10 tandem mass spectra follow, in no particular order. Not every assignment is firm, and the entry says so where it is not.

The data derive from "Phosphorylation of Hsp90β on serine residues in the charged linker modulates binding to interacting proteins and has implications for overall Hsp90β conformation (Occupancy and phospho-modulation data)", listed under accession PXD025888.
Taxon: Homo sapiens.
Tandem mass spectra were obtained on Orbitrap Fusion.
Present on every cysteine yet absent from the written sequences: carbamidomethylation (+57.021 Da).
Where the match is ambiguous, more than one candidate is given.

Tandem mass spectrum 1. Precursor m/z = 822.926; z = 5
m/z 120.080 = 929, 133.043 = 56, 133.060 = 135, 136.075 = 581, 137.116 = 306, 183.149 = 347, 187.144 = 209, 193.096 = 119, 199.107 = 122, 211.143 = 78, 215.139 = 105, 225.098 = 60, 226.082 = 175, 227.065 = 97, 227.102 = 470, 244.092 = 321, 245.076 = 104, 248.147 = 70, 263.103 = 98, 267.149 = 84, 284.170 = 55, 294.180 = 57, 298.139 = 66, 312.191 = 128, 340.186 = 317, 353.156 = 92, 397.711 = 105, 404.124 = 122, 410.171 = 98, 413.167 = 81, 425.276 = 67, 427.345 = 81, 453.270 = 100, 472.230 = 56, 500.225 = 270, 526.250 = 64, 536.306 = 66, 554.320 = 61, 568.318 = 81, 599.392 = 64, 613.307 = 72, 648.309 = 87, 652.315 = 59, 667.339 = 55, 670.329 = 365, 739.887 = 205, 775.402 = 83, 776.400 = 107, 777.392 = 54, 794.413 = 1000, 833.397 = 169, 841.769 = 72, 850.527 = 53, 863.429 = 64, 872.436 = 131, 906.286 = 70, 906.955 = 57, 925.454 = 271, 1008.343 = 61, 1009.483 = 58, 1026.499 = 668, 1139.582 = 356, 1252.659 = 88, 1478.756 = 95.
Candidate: no peptide assigned

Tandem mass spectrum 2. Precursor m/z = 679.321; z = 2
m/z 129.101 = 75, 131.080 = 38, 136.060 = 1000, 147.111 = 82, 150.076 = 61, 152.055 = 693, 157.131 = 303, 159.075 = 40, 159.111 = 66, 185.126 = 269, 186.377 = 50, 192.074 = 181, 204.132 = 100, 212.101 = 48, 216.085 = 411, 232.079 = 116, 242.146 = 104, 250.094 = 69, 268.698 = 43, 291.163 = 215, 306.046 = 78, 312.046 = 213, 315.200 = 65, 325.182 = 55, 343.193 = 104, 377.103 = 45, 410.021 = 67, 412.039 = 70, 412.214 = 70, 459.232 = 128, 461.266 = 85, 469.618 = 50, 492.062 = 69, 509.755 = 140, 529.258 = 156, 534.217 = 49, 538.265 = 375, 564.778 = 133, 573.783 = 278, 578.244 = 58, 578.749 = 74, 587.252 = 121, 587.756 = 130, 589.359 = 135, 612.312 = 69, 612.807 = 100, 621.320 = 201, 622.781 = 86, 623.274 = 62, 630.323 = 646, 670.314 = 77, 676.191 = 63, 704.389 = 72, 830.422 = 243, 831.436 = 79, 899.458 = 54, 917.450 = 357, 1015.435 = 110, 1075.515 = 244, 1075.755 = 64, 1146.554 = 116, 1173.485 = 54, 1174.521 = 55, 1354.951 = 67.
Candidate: LAGTSGS[Phospho]DKGLSGK
How sure: 70%
Close rivals: LAGTS[Phospho]GSDKGLSGK (prob. 30%)
Positional isomers that this scan does not fully resolve.
Identified fragments, assuming the first: 129.10 y1-H2O | 131.08 internal GT-CO | 147.11 y1 | 157.13 a2 | 159.08 internal GT | 185.13 b2 | 204.13 y2 | 242.15 b3 | 291.16 y3 | 315.20 a4 | 325.18 b4-H2O | 343.19 b4 | 412.21 b5-H2O | 459.23 y10-H3PO4(2+) | 461.27 y5 | 509.76 y11-H3PO4(2+) | 538.27 y12-H3PO4(2+) | 573.78 y13-H3PO4(2+) | 578.24 y12-H2O(2+) | 578.75 y12-H2O(2+) isotope | 587.25 y12(2+) | 587.76 y12(2+) isotope | 589.36 y6 | 630.32 prec-H3PO4(2+) | 670.31 prec-H2O(2+) | 704.39 y7 | 830.42 y9-H3PO4 | 831.44 y9-H3PO4 isotope | 917.45 y10-H3PO4 | 1015.44 y10 | 1075.52 y12-H3PO4 | 1146.55 y13-H3PO4

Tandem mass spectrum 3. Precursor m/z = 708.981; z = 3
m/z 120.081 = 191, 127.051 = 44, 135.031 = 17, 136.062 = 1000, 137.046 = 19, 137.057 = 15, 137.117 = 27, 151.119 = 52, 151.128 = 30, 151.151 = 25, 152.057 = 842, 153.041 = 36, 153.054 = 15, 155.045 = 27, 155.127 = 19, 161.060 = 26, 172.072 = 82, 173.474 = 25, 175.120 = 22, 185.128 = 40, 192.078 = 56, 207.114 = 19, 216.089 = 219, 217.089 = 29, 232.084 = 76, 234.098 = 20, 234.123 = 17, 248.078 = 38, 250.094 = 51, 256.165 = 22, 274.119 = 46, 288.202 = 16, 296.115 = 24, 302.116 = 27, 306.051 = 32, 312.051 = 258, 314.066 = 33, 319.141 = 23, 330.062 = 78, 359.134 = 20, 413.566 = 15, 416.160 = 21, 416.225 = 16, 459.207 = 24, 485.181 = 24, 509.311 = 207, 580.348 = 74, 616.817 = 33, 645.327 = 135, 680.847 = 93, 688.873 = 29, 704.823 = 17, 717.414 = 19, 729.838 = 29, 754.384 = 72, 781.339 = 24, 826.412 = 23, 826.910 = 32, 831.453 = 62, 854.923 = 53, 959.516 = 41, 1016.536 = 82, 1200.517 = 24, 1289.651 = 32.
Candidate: GNFGGSFAGS[Phospho]FGGAGGHAPGVAR[Label:13C(6)15N(4)]
How sure: 99%
Close rivals: none
Order not fixed by the main ion series: G1-N2, G4-F7, A8-F11, G13-A14, P19-V21
Identified fragments: 120.08 Imm-F | 155.05 b2-NH3 | 172.07 b2 | 185.13 y1 | 256.17 y2 | 302.12 b3-NH3 | 319.14 b3 | 359.13 b4-NH3 | 416.16 b5-NH3 | 416.23 y9(2+) | 509.31 y5 | 580.35 y6 | 616.82 y14-H3PO4(2+) | 645.33 y15-H3PO4(2+) | 680.85 y16-H3PO4(2+) | 717.41 y7 | 729.84 y16(2+) | 754.38 y17-H3PO4(2+) | 826.41 y19-H3PO4(2+) | 826.91 y19-H3PO4(2+) isotope | 831.45 y9 | 854.92 y20-H3PO4(2+) | 959.52 y11 | 1016.54 y12 | 1289.65 y15-H3PO4

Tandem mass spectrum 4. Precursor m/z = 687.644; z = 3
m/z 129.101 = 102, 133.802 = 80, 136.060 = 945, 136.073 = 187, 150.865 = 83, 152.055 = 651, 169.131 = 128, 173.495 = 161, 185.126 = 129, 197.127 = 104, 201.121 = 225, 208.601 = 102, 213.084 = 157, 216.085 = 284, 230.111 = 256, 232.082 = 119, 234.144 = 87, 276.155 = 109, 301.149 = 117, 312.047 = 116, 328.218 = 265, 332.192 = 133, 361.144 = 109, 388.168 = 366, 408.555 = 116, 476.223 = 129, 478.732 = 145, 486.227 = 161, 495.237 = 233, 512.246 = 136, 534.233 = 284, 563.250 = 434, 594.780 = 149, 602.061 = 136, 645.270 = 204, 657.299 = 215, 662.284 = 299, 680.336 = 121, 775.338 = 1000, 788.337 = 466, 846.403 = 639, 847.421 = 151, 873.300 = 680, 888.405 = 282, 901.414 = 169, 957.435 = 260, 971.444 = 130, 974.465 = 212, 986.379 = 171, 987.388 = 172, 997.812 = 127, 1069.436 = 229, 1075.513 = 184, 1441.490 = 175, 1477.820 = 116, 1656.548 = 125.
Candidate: RSYSS[Phospho]PDITQAIQEEEK
How sure: 50%
Close rivals: RSYS[Phospho]SPDITQAIQEEEK (prob. 30%); RS[Phospho]YSSPDITQAIQEEEK (prob. 15%)
Positional isomers that this scan does not fully resolve.
Identified fragments, assuming the first: 129.10 y1-H2O | 136.07 Imm-Y | 185.13 internal AI | 213.08 internal PD | 230.11 internal TQ | 276.16 y2 | 301.15 internal TQA | 388.17 y3-NH3 | 476.22 b4-H2O | 478.73 y8-H2O(2+) | 495.24 b9-H3PO4(2+) | 534.23 y4 | 563.25 b5-H3PO4 | 594.78 b11-H3PO4(2+) | 645.27 y5-NH3 | 662.28 y5 | 775.34 b7-H3PO4 | 846.40 y7 | 873.30 b7 | 888.41 b8-H3PO4 | 957.44 y8-NH3 | 974.47 y8 | 986.38 b8 | 987.39 b8 isotope | 1069.44 b9-H2O | 1075.51 y9

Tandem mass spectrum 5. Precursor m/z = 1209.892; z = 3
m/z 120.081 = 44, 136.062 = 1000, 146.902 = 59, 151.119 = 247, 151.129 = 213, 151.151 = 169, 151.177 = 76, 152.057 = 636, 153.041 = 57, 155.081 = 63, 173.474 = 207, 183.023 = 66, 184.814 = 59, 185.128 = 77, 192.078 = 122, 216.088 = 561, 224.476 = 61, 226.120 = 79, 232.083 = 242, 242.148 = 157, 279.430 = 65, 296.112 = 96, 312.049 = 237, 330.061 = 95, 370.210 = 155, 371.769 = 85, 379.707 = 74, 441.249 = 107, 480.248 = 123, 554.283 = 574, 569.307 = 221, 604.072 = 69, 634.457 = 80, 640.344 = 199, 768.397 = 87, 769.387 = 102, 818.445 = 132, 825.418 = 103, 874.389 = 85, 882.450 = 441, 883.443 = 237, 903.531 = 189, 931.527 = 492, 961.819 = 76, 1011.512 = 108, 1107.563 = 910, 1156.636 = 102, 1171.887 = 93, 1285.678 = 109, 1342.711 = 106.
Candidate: unidentified

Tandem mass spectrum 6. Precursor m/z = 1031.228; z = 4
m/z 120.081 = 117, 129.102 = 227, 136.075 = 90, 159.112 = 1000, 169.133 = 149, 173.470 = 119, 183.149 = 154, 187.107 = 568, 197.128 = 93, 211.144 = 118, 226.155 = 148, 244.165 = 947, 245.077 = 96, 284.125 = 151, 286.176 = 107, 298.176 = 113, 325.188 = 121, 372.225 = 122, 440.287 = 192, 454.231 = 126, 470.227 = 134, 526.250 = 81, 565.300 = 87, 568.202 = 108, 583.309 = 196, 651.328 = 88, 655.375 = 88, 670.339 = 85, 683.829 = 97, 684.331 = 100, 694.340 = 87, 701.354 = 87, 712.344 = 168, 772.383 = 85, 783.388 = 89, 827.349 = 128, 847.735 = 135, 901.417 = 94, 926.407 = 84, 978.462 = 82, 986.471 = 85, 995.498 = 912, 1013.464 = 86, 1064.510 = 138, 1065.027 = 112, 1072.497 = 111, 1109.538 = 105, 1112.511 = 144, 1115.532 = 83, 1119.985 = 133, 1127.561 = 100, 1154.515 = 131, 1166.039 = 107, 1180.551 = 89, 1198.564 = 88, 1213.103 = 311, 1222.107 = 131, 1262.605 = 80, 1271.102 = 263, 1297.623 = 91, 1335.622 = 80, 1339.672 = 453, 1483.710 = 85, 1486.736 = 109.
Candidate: none found

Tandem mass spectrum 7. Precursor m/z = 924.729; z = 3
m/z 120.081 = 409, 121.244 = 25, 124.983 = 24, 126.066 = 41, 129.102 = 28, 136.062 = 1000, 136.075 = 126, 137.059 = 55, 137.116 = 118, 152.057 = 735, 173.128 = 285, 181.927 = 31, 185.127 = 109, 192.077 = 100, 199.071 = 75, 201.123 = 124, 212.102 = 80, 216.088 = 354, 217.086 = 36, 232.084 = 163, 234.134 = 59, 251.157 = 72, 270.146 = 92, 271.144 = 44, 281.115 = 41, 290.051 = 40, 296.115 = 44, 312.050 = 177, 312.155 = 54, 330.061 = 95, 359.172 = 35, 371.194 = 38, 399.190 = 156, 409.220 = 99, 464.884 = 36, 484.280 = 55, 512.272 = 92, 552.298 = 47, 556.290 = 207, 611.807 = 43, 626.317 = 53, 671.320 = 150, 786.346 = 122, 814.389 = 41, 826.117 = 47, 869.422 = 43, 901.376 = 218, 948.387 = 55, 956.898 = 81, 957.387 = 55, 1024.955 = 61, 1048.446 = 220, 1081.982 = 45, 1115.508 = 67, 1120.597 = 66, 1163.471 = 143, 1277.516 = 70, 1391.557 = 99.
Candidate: SLS[Phospho]EINK[Label:13C(6)15N(2)]PNFYNNDFDDDFSHR[Label:13C(6)15N(4)]
How sure: 95%
Close rivals: S[Phospho]LSEINK[Label:13C(6)15N(2)]PNFYNNDFDDDFSHR[Label:13C(6)15N(4)] (prob. 5%)
Positional isomers that this scan does not fully resolve.
Order not fixed by the main ion series: S1-L2, S3-I5, P8-Y11, S20-H21
Identified fragments, assuming the first: 120.08 Imm-F | 136.08 Imm-Y | 173.13 a2 | 185.13 y1 | 201.12 b2 | 212.10 internal PN | 251.16 internal NK[Label:13C(6)15N(2)] | 270.15 b3-H3PO4 | 359.17 internal PNF | 399.19 b4-H3PO4 | 409.22 y3 | 512.27 b5-H3PO4 | 556.29 y4 | 626.32 b6-H3PO4 | 671.32 y5 | 786.35 y6 | 901.38 y7 | 948.39 y15-NH3(2+) | 956.90 y15(2+) | 957.39 y15(2+) isotope | 1024.96 y16(2+) | 1048.45 y8 | 1081.98 y17(2+) | 1120.60 b10-H3PO4 | 1163.47 y9 | 1277.52 y10 | 1391.56 y11

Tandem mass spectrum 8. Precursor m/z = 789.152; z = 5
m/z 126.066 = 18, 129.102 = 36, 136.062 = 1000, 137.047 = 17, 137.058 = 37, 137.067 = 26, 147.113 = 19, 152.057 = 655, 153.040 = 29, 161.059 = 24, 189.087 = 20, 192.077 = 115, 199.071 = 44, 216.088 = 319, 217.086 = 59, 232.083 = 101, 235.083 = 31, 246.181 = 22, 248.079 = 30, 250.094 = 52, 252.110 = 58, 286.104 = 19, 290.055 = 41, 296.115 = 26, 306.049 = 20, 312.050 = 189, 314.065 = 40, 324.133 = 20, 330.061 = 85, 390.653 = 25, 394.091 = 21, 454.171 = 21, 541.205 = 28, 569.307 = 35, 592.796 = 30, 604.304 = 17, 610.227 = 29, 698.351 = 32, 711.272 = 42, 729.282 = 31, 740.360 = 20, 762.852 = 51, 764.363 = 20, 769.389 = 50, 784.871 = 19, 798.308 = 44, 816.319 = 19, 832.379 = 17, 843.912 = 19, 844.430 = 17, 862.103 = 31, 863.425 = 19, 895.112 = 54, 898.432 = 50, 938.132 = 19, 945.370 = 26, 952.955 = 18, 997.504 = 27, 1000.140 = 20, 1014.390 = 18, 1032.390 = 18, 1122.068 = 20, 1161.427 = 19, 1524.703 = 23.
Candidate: not identified

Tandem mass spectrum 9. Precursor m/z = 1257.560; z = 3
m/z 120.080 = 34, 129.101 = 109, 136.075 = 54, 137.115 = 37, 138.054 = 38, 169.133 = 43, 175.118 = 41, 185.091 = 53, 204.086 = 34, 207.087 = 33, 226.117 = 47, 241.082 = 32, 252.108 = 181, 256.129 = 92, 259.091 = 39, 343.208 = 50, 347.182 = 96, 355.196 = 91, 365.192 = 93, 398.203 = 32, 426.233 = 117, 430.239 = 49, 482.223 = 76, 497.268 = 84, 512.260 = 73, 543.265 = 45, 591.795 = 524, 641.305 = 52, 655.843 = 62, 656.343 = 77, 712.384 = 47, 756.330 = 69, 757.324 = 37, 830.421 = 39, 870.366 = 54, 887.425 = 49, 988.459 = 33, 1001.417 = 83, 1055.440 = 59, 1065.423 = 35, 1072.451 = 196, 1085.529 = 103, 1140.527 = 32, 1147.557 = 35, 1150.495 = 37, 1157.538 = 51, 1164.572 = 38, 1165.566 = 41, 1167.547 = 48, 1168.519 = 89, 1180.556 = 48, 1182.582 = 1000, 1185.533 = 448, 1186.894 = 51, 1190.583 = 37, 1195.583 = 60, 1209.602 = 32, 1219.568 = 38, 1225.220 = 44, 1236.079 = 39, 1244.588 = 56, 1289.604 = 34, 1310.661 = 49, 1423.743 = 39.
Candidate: HNLFEDNMALPSES[Phospho]VSS[Phospho]LTDLKPPTGSNQASPAR
How sure: 15%
Close rivals: HNLFEDNMALPSES[Phospho]VS[Phospho]SLTDLKPPTGSNQASPAR (prob. 15%); HNLFEDNMALPS[Phospho]ESVSS[Phospho]LTDLKPPTGSNQASPAR (prob. 15%); HNLFEDNMALPS[Phospho]ESVS[Phospho]SLTDLKPPTGSNQASPAR (prob. 15%)
Positional isomers that this scan does not fully resolve.
Identified fragments, assuming the first: 120.08 Imm-F | 175.12 y1 | 185.09 internal PS | 252.11 b2 | 256.13 internal PTG | 343.21 y3 | 347.18 b3-H2O | 365.19 b3 | 430.24 y4 | 512.26 b4 | 543.27 y11(2+) | 591.80 y12(2+) | 641.31 b5 | 655.84 y13(2+) | 656.34 y13(2+) isotope | 712.38 y14(2+) | 756.33 b6 | 757.32 b6 isotope | 830.42 y8 | 870.37 b7 | 887.43 y9 | 1001.42 b8 | 1072.45 b9 | 1085.53 y11 | 1157.54 a10 | 1164.57 y12-H2O | 1165.57 y12-NH3 | 1168.52 b10-NH3 | 1182.58 y12 | 1185.53 b10 | 1244.59 y24-H3PO4(2+) | 1310.66 y13 | 1423.74 y14

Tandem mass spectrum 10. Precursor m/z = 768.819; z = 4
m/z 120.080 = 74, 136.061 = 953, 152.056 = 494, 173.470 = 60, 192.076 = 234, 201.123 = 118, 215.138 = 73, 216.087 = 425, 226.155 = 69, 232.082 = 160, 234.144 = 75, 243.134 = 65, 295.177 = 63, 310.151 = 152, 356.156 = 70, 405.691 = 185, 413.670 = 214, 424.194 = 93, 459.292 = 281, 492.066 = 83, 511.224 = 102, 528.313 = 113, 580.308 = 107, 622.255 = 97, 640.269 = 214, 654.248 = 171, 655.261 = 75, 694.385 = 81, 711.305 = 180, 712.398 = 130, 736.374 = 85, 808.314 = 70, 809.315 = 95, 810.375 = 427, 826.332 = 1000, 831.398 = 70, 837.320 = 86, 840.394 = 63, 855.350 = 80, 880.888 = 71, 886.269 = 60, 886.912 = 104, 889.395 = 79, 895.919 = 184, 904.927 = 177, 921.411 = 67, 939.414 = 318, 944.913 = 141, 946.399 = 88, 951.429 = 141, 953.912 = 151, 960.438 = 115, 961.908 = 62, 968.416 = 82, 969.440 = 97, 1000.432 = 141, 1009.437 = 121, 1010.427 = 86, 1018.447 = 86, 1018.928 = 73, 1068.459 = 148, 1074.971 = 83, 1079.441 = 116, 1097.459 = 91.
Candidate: TAHNSEADLEES[Phospho]FNEHELEPSS[Phospho]PKSK
How sure: 95%
Close rivals: none
Order not fixed by the main ion series: T1-H3, E11-E19, P20-S22, P23-K24, S25-K26
Identified fragments: 120.08 Imm-F | 215.14 internal LE-CO | 226.16 internal PK | 234.14 y2 | 243.13 internal LE | 310.15 b3 | 356.16 b7(2+) | 405.69 y7(2+) | 413.67 b8(2+) | 424.19 b4 | 459.29 y4 | 511.22 b5 | 528.31 y5-H3PO4 | 622.26 b6-H2O | 640.27 b6 | 711.31 b7 | 712.40 y7-H3PO4 | 808.31 b8-H2O | 810.38 y7 | 826.33 b8 | 889.40 y15-H3PO4(2+) | 921.41 b9-H2O | 939.41 b9 | 953.91 y16-H3PO4(2+) | 1068.46 b10 | 1074.97 y18-H3PO4(2+)